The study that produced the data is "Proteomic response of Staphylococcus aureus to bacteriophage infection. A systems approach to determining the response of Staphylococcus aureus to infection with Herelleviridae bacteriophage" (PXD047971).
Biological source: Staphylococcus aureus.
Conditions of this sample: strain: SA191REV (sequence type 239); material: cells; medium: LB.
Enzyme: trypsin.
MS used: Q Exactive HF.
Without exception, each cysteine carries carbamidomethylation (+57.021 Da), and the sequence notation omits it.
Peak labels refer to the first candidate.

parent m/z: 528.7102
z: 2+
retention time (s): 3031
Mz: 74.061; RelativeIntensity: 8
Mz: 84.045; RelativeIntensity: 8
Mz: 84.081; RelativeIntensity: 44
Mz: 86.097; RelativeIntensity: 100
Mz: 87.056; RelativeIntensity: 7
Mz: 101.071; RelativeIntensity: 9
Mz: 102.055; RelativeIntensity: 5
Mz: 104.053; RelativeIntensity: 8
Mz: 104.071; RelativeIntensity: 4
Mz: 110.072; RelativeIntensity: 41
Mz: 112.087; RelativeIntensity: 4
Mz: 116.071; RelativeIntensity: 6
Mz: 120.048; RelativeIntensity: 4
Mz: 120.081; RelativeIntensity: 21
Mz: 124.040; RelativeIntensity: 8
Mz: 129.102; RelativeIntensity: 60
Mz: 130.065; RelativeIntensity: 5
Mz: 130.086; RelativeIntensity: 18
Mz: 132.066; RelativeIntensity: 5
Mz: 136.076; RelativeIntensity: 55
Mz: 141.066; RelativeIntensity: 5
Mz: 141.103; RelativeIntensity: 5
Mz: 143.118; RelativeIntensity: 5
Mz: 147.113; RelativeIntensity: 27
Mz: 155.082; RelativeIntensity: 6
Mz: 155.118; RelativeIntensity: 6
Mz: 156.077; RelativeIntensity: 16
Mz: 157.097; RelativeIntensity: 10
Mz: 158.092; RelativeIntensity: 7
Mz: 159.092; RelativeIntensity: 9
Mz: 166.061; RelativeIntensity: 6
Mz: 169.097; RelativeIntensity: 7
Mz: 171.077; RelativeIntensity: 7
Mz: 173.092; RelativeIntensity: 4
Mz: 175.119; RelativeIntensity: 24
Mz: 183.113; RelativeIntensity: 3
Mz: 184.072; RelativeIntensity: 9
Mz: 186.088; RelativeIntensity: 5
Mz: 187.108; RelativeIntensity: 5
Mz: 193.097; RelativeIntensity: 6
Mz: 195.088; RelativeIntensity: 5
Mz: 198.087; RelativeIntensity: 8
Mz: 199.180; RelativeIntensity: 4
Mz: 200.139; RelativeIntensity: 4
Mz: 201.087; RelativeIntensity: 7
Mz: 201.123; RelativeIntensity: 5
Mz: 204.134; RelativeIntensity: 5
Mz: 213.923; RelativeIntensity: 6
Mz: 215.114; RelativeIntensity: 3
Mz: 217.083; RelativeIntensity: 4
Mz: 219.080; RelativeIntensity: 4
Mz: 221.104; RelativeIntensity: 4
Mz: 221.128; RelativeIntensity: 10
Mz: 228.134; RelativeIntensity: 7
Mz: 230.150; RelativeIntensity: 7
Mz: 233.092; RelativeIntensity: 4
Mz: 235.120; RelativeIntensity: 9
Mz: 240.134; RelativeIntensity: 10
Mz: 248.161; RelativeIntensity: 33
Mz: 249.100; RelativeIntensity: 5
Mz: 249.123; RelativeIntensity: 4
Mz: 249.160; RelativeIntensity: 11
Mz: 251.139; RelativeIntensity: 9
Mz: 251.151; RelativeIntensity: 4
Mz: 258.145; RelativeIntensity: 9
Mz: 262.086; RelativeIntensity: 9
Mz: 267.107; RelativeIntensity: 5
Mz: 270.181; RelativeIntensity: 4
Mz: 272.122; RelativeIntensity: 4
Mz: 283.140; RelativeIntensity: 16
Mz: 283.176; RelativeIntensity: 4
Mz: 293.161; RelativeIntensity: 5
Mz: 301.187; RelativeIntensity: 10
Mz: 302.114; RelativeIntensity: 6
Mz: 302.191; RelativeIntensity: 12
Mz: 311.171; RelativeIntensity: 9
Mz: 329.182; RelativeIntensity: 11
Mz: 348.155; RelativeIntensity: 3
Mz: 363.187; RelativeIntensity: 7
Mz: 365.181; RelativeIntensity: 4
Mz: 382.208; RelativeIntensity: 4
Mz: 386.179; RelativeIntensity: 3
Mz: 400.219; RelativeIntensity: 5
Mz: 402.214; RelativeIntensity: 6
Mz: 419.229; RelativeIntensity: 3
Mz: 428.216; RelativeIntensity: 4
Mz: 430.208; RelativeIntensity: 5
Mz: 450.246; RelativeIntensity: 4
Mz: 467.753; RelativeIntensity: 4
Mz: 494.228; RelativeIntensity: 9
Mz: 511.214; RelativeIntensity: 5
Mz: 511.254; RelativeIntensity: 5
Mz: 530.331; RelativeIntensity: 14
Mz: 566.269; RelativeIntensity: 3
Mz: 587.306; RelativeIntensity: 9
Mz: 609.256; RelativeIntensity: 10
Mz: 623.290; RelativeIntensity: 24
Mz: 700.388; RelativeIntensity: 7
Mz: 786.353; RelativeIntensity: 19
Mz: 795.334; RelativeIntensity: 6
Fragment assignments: {"147.113": "y1", "248.161": "y2", "363.187": "y3", "494.228": "y4", "609.256": "y5", "795.334": "y6", "262.086": "b3", "129.102": "y1-H2O", "130.086": "y1-NH3", "230.150": "y2-H2O", "198.087": "b3-CH4SO", "87.056": "a2", "74.061": "imm T", "84.081": "imm K-NH3", "104.053": "imm M", "159.092": "imm W"}
Interpretation: GGM[Oxidation]WDMDTK
Posterior probability: 90%
Molecular formula: C43H65N11O16S2; Explained intensity: 26%; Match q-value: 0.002; Taxon: Staphylococcus aureus; Neutral mass: 1055.406 Da